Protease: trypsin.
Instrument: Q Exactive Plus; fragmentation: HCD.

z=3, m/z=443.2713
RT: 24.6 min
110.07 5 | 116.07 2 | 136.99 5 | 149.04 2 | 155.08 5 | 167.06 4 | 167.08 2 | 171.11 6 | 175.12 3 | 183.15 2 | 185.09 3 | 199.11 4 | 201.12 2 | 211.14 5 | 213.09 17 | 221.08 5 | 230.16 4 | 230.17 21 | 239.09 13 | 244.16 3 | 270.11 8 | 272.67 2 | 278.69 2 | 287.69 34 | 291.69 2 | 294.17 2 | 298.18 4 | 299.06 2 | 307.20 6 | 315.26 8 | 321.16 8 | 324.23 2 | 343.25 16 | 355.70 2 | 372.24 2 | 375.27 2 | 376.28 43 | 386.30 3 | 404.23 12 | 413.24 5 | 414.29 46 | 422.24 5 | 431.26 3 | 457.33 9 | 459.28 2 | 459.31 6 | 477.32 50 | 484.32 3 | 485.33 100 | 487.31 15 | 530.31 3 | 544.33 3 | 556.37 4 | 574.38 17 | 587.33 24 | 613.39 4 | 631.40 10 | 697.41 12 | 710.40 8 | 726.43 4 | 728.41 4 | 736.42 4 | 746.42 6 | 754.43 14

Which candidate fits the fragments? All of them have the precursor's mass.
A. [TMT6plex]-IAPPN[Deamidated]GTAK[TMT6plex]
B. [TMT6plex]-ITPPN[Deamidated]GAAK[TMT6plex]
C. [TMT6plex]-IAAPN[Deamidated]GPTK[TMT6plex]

C, peptide [TMT6plex]-IAAPN[Deamidated]GPTK[TMT6plex].

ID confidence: 0.99
Labelled peaks:
155.08 → int GP
171.11 → int PT-CO
185.09 → int PN[Deamidated]-CO
199.11 → int PT
213.09 → int PN[Deamidated]
230.16 → y2-H2O++
230.17 → whole tag
270.11 → int PN[Deamidated]G
278.69 → y3-H2O++
287.69 → y3++
307.20 → y4-H2O++
315.26 → a1+
343.25 → b1+
376.28 → y1+
386.30 → a2+
413.24 → y6-H2O++
414.29 → b2+
422.24 → y6++
457.33 → a3+
459.31 → y2-H2O+
477.32 → y2+
485.33 → b3+
556.37 → y3-H2O+
574.38 → y3+
613.39 → y4-H2O+
631.40 → y4+
697.41 → b5+
726.43 → a6+
728.41 → y5-H2O+
736.42 → b6-H2O+
746.42 → y5+
754.43 → b6+